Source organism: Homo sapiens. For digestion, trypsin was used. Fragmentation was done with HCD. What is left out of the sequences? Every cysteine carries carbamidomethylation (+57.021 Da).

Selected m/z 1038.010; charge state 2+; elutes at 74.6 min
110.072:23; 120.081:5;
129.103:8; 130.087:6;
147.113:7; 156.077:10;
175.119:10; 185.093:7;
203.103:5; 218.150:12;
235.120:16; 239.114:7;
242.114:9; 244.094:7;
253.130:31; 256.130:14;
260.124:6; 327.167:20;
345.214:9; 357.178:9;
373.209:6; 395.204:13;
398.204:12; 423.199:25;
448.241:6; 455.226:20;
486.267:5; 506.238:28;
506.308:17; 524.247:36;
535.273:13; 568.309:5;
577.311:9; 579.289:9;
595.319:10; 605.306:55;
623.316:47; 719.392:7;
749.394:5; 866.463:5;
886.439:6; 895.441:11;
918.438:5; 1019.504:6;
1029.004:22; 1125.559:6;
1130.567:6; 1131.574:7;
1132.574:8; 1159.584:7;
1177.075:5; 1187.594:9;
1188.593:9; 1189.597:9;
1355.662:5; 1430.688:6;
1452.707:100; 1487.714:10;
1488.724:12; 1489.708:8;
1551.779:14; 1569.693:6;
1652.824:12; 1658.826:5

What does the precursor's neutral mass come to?
2074.005 Da. Working: subtract the proton mass 1.00728 from the m/z, then multiply by 2.

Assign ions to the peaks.
imm H = 110.072, imm F = 120.081, y1-H2O = 129.103, y1-NH3 = 130.087, y1 = 147.113, y2 = 218.150, internal HT = 239.114, internal AST-H2O = 242.114, internal AST = 260.124, internal LAST = 373.209, a4 = 395.204, b4 = 423.199, y4 = 448.241, b5-H2O = 506.238, b5 = 524.247, y5 = 535.273, a6 = 595.319, b6-H2O = 605.306, b6 = 623.316, y7 = 719.392, y8 = 866.463, y16-H2O²⁺ = 886.439, y16²⁺ = 895.441, prec-H2O²⁺ = 1029.004, y10 = 1125.559, y12 = 1355.662, y13 = 1452.707, y14 = 1551.779, y15 = 1652.824

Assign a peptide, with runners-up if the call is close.
N[+0.9840]GLHTVPTEMQFLASTEAK
Posterior probability: 99%

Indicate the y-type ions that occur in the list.
y1, y2, y4, y5, y7, y8, y10, y12, y13, y14, y15 and y16.